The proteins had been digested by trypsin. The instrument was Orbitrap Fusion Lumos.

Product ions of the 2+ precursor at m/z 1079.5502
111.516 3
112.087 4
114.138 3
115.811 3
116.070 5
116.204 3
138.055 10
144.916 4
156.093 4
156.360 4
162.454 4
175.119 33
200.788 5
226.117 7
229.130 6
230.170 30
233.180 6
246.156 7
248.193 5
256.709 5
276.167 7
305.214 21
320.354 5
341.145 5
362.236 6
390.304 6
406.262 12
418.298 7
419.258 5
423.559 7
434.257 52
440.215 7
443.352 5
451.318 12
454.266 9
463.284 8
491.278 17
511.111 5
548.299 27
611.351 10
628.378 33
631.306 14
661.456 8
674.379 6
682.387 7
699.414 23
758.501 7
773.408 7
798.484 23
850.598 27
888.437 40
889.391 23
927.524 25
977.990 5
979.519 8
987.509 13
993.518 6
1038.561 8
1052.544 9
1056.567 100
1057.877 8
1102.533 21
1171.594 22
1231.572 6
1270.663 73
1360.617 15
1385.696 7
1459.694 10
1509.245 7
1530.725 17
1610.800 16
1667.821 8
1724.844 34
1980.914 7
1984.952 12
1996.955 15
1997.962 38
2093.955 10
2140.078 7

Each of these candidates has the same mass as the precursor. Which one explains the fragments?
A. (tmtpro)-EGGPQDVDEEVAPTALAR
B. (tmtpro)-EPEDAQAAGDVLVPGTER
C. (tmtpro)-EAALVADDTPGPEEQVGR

It's A: (tmtpro)-EGGPQDVDEEVAPTALAR.

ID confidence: firm
Ions assigned: [(1056.567, "y10"), (1270.663, "y12"), (434.257, "b1"), (888.437, "b6"), (1724.844, "y17"), (175.119, "y1"), (628.378, "y6"), (548.299, "b3"), (927.524, "y9"), (798.484, "y8"), (699.414, "y7"), (1171.594, "y11"), (305.214, "cleaved tag"), (1102.533, "b8"), (491.278, "b2"), (1530.725, "b12"), (1610.800, "y15"), (1360.617, "b10"), (987.509, "b7"), (406.262, "a1"), (611.351, "y6-NH3"), (1459.694, "b11"), (454.266, "internal PTALA"), (1038.561, "y10-H2O"), (1667.821, "y16"), (463.284, "a2"), (1385.696, "y13"), (226.117, "internal PQ"), (773.408, "b5"), (682.387, "y7-NH3"), (440.215, "internal PQDV"), (246.156, "y2"), (229.130, "y2-NH3"), (1231.572, "b9"), (341.145, "internal PQD"), (112.087, "Imm-R-NH3")]